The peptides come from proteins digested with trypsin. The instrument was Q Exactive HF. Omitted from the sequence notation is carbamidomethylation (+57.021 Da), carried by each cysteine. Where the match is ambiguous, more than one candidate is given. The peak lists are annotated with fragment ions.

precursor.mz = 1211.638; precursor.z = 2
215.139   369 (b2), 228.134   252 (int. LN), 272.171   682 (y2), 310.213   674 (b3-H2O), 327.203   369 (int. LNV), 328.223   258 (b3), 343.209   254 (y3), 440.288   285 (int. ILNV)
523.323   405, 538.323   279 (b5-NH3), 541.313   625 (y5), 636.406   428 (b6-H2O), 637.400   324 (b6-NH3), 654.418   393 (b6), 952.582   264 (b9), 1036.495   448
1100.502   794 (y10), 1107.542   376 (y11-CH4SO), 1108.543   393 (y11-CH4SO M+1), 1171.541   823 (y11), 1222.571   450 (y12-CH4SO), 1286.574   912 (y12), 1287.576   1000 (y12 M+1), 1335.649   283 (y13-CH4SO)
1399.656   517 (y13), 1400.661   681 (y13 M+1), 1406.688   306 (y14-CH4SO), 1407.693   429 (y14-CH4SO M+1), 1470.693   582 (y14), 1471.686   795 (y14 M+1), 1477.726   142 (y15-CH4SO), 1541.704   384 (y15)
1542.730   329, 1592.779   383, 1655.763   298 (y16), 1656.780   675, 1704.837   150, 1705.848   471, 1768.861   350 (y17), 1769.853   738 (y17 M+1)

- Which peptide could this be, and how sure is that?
  LTILNVLNAAIDAPDEM(ox)APTAPR
Estimated confidence: high, 99%